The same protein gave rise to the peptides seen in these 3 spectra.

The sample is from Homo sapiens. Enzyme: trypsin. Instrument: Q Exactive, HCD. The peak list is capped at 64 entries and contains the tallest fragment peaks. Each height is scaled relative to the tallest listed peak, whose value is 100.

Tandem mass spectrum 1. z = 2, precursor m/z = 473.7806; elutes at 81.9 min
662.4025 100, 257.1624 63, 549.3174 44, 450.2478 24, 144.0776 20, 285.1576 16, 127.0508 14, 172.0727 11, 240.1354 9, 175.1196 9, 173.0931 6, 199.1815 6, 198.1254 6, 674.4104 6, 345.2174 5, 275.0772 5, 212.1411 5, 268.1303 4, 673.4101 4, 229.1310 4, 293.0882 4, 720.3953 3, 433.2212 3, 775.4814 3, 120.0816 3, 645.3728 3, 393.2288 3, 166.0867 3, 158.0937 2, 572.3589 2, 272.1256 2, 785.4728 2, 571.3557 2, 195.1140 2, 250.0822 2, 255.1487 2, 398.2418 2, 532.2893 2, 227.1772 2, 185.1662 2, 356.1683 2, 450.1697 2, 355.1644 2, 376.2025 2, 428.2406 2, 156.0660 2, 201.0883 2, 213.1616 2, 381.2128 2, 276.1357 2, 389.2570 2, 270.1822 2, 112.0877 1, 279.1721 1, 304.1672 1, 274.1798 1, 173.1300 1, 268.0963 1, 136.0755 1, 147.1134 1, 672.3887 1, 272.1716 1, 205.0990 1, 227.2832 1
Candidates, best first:
#1 (+57.02)-NIIVGFAR: 85%
Assignments: 175.12 y1 | 393.23 y3 | 450.25 y4 | 549.32 y5 | 662.40 y6 | 775.48 y7 | 172.07 b1 | 285.16 b2 | 398.24 b3 | 158.09 y1-NH3 | 229.13 y2-NH3 | 376.20 y3-NH3 | 433.22 y4-NH3 | 532.29 y5-NH3 | 645.37 y6-NH3 | 268.13 b2-NH3 | 381.21 b3-NH3 | 144.08 a1 | 257.16 a2 | 185.17 int. IV-CO | 199.18 int. II-CO | 205.10 int. GF | 213.16 int. IV | 227.18 int. II | 270.18 int. IVG | 276.14 int. GFA | 304.17 int. VGF | 112.09 R-NH3 immonium | 120.08 F immonium

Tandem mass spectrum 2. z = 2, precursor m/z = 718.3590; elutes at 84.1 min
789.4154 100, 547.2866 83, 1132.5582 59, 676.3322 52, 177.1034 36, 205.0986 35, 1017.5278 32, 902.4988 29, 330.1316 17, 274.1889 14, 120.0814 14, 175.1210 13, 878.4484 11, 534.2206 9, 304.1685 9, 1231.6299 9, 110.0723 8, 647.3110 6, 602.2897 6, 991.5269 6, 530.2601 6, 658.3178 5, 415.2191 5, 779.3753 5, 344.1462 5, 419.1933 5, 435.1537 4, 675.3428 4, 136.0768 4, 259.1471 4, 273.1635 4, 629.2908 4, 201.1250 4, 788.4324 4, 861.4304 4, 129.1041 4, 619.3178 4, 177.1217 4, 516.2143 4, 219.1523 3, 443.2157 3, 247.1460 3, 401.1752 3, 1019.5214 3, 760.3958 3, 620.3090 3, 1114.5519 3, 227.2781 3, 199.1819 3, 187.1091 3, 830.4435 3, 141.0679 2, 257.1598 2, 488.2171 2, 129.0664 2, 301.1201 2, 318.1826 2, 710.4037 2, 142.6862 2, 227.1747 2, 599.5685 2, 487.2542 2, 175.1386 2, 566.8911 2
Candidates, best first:
#1 GFVDDIIQ(+0.98)PSSTR: 99%
Assignments: 175.12 y1 | 547.29 y5 | 676.33 y6 | 789.42 y7 | 902.50 y8 | 1017.53 y9 | 1132.56 y10 | 1231.63 y11 | 205.10 b2 | 304.17 b3 | 419.19 b4 | 534.22 b5 | 647.31 b6 | 760.40 b7 | 259.15 y2-NH3 | 530.26 y5-NH3 | 658.32 y6-H2O | 1114.55 y10-H2O | 516.21 b5-H2O | 629.29 b6-H2O | 177.10 a2 | 619.32 a6 | 219.15 int. FV-CO | 247.15 int. FV | 330.13 int. VDD | 344.15 int. DDI | 443.22 int. VDDI | 120.08 F immonium

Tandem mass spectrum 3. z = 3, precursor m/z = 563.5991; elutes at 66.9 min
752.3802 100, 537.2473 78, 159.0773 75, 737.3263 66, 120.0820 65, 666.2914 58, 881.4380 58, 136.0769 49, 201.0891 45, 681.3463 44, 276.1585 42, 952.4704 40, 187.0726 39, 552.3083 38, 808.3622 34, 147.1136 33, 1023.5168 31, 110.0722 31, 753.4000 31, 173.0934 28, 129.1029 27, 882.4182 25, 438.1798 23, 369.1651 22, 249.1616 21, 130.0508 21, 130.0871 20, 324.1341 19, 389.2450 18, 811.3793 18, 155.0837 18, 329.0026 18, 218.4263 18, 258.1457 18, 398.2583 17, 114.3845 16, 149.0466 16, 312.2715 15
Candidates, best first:
#1 GHENVEAAQ(+0.98)AEYIEK: 99%
Assignments: 147.11 y1 | 276.16 y2 | 389.25 y3 | 552.31 y4 | 681.35 y5 | 752.38 y6 | 881.44 y7 | 952.47 y8 | 1023.52 y9 | 324.13 b3 | 438.18 b4 | 537.25 b5 | 666.29 b6 | 737.33 b7 | 369.17 b7^2 | 808.36 b8 | 129.10 y1-H2O | 130.09 y1-NH3 | 258.15 y2-H2O | 173.09 int. EA-CO | 201.09 int. EA | 110.07 H immonium | 136.08 Y immonium

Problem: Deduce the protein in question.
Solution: Propionyl-CoA carboxylase beta chain, mitochondrial (PCCB, P05166).

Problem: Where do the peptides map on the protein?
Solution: NIIVGFAR (339-346), GHENVEAAQAEYIEK (475-489), GFVDDIIQPSSTR (500-512).

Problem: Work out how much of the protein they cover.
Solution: The peptides include 36 of the 539 residues of the protein (7%).